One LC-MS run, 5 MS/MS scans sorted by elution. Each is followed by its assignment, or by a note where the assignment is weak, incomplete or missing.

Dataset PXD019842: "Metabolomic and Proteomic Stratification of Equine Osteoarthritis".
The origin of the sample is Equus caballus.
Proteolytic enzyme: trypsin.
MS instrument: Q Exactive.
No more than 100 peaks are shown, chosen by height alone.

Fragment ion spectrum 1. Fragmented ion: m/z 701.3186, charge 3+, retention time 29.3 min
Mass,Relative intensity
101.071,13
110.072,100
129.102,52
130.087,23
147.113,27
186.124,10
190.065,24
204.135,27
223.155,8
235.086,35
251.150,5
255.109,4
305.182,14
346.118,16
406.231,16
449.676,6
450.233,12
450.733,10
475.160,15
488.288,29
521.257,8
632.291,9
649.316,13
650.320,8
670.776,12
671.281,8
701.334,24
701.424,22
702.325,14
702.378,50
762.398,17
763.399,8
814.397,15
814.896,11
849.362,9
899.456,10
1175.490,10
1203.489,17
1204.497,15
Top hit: [Carbamidomethyl]-C[Carbamidomethyl]QEPC[Carbamidomethyl]RDTVHIQDTTGK 75%
Neutral mass: 2100.934 Da
Fragment matches: 110.072 (immonium H); 129.102 (y1-H2O); 204.135 (y2); 147.113 (y1); 190.065 (a1); 130.087 (y1-NH3); 1203.489 (b9); 762.398 (y7); 406.231 (y4); 346.118 (b2); 475.160 (b3); 1204.497 (b9+i); 814.397 (y14²⁺); 305.182 (y3); 649.316 (y6); 101.071 (immonium Q); 450.233 (y8²⁺); 670.776 (b10²⁺); 814.896 (y14²⁺+i); 899.456 (y8); 1175.490 (a9); 186.124 (y2-H2O); 450.733 (y8²⁺+i); 632.291 (y6-NH3); 763.399 (y7+i); 650.320 (y6+i); 521.257 (y5); 671.281 (b10²⁺+i); 223.155 (int(HI-CO)); 251.150 (int(HI))

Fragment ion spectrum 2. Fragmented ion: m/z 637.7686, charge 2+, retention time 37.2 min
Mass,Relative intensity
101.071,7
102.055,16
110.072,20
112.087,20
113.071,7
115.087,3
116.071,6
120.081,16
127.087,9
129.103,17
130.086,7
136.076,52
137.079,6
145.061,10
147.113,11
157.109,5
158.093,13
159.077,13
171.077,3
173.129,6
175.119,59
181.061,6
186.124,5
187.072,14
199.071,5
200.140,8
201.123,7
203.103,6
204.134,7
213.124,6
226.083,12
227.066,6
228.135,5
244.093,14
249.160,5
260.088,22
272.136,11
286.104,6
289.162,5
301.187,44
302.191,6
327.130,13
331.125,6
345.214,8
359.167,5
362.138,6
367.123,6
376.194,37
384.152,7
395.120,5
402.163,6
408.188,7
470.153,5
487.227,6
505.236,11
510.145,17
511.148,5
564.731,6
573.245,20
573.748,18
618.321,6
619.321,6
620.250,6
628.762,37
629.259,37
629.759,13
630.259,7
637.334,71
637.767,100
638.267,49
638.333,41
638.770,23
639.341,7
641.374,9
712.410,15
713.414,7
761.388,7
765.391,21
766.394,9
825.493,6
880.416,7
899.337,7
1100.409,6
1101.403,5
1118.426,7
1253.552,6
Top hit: ENEDFLESNR and a sodium ion in place of a proton (+21.982 Da), position not fixed by the fragments 90%
From protein: Ceruloplasmin (CP, F6PQ46)
Species: Equus caballus
Neutral mass: 1273.523 Da
Fragment matches: 637.767 (prec²⁺); 175.119 (y1); 638.267 (prec²⁺+i); 629.259 (prec-NH3²⁺); 376.194 (y3); 628.762 (prec-H2O²⁺); 638.770 (prec²⁺+2i); 765.391 (y6); 573.245 (y9²⁺); 112.087 (immonium R-NH3); 573.748 (y9²⁺+i); 510.145 (b4); 102.055 (a1); 120.081 (immonium F); 244.093 (b2); 629.759 (prec-NH3²⁺+i); 158.093 (y1-NH3); 226.083 (b2-H2O); 272.136 (y2-NH3); 505.236 (y4); 766.394 (y6+i); 880.416 (y7); 899.337 (b7); 630.259 (prec-NH3²⁺+2i); 1100.409 (b9); 618.321 (y5); 487.227 (y4-H2O); 331.125 (int(ESN)); 227.066 (b2-NH3); 564.731 (y9-NH3²⁺); 367.123 (a3); 511.148 (b4+i); 157.109 (y1-H2O); 359.167 (y3-NH3); 289.162 (y2); 1101.403 (b9+i); 395.120 (b3)

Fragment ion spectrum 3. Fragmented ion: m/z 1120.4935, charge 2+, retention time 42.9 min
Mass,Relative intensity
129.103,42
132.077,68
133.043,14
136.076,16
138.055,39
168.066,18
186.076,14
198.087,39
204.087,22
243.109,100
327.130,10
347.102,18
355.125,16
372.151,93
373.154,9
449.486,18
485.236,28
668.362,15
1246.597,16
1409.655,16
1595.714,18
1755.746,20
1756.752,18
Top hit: [Carbamidomethyl]-GQELC[Carbamidomethyl]ADYSENTFTEYKK 35%
Neutral mass: 2238.972 Da
Fragment matches: 243.109 (b2); 372.151 (b3); 129.103 (y1-H2O); 485.236 (b4); 1755.746 (y14); 1595.714 (y13); 347.102 (int(C[Carbamidomethyl]AD)); 1756.752 (y14+i); 1409.655 (y11); 1246.597 (y10); 136.076 (immonium Y); 355.125 (b3-NH3); 668.362 (y5); 133.043 (immonium C(cam)); 373.154 (b3+i)

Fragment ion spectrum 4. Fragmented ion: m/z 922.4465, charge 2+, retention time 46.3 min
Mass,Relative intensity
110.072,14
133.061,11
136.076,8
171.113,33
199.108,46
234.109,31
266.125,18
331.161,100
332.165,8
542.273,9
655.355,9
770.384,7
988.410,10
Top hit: HQLYIDETVNSNVPTN 90%
Modifications: none
Monoisotopic mass: 1842.8748 Da
From protein: Fibrinogen beta chain (FGB, F6PH38)
Species: Equus caballus
Neutral mass: 1842.878 Da
Specificity: one end was not made by the enzyme
Fragment matches: 331.161 (y3); 199.108 (int(PT)); 171.113 (int(PT-CO)); 234.109 (y2); 266.125 (b2); 110.072 (immonium H); 133.061 (y1); 542.273 (b4); 655.355 (b5); 136.076 (immonium Y); 332.165 (y3+i); 770.384 (b6)

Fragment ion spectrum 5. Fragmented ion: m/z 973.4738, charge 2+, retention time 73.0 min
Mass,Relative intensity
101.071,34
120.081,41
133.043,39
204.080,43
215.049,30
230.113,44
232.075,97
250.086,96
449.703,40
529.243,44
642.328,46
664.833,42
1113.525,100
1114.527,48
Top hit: IPC[Carbamidomethyl]SALLQDDITQAVAC[Carbamidomethyl]A 60%
Neutral mass: 1944.933 Da
Fragment matches: 1113.525 (b10); 232.075 (y2-H2O); 250.086 (y2); 1114.527 (b10+i); 642.328 (b6); 529.243 (b5); 230.113 (int(TQ)); 133.043 (immonium C(cam)); 101.071 (immonium Q)